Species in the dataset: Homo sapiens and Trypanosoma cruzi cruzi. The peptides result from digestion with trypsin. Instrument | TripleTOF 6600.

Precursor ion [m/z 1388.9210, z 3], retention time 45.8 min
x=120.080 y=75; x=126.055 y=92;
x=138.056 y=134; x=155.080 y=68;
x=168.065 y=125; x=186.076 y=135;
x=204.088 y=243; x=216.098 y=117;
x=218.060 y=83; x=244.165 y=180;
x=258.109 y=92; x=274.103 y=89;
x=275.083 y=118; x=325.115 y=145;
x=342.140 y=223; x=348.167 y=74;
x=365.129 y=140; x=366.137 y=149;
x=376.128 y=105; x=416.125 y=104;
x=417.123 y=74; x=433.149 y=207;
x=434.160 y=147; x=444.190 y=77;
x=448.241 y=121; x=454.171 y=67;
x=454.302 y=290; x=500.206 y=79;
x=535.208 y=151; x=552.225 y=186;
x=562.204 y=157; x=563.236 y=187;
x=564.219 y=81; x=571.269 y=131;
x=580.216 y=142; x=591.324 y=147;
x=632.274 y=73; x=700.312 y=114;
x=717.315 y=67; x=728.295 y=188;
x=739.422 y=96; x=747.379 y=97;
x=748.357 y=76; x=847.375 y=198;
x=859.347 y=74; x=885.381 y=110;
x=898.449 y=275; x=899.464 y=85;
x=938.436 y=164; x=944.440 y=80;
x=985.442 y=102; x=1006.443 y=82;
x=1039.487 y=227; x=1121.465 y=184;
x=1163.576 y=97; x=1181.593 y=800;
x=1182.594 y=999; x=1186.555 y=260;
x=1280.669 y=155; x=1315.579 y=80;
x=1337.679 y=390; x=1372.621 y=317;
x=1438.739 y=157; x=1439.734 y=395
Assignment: TNC[Carbamidomethyl]GFPGITSDQC[Carbamidomethyl]FDNGC[Carbamidomethyl]C[Carbamidomethyl]FDSSVTGVPWC[Carbamidomethyl]FHPLPK
Assignment confidence: 0.90
Alternatives: none
Modified residues: carbamidomethylation on C3, carbamidomethylation on C13, carbamidomethylation on C18, carbamidomethylation on C19 and carbamidomethylation on C30; Molecular formula: C180H258N48O57S5; Calculated monoisotopic mass: 4163.7369 Da; Bond coverage: 12 of 35; Source protein: Trefoil factor 2 (TFF2, Q03403); Protein positions: 40-75; Observed mass: 4163.741 Da; Order not shown by the fragments: T1-N2, P6-I8, T9-V24, P28-W29, C30-H32, P33-L34, P35-K36
Interpreted peaks: 244.165 -> y(2); 454.302 -> y(4); 898.449 -> y(7); 1181.593 -> y(9); 1280.669 -> y(10); 1337.679 -> y(11); 1438.739 -> y(12); 216.098 -> b(2); 376.128 -> b(3); 433.149 -> b(4); 580.216 -> b(5); 847.375 -> b(8); 416.125 -> b(4)-NH3; 562.204 -> b(5)-H2O; 552.225 -> a(5); 365.129 -> internal-C[Carbamidomethyl]GF; 571.269 -> internal-PGITSD; 728.295 -> internal-PWC[Carbamidomethyl]FH; 120.080 -> imm. F; 1182.594 -> y(9)+i